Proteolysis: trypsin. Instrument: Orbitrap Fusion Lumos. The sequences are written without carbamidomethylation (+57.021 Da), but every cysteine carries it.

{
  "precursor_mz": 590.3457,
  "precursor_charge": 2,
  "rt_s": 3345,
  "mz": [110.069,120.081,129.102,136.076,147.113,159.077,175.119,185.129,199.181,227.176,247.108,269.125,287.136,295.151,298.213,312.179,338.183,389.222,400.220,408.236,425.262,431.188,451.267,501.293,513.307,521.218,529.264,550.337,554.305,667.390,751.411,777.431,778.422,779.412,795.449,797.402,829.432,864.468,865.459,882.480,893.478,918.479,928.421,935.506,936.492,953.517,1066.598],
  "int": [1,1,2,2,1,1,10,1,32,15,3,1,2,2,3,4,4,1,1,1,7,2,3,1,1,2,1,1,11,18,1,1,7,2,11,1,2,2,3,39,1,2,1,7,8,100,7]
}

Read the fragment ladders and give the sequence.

The precursor m/z of 590.3457 at charge 2+ translates to a neutral mass of 1178.677 Da.

y ions read from the C-terminal end; the starting point is water plus a proton (19.018):
y1 175.119: +156.101 = R
y2 312.179: +137.060 = H
y3 425.262: +113.083 = L/I
y4 554.305: +129.043 = E
y5 667.390: +113.085 = L/I
y6 795.449: +128.059 = Q
y7 882.480: +87.031 = S
y8 953.517: +71.037 = A
y9 1066.598: +113.081 = L/I
Difference between MH+ and the last y ion: 113.09 = L/I

For the b series, read from the N-terminus and start from a proton (1.007):
b2 227.176: +226.169 = a gap consistent with L/I + L/I
b3 298.213: +71.037 = A
b5 513.307: +215.094 = a gap that could be N + T, or Q + S

This spectrum was matched to LIASQLELHR, which has a computed mass of 1178.677 Da. Telling L from I takes more than these masses.

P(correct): 99%
Fragment assignments:
159.077	internal AS
175.119	y1
185.129	internal IA
199.181	a2
227.176	b2
269.125	internal ASQ-H2O
287.136	internal ASQ
295.151	y2-NH3
298.213	b3
312.179	y2
389.222	y6-H2O 2+
400.220	internal IASQ
408.236	y3-NH3
425.262	y3
513.307	b5
554.305	y4
667.390	y5
777.431	y6-H2O
778.422	y6-NH3
795.449	y6
864.468	y7-H2O
865.459	y7-NH3
882.480	y7
935.506	y8-H2O
936.492	y8-NH3
953.517	y8
1066.598	y9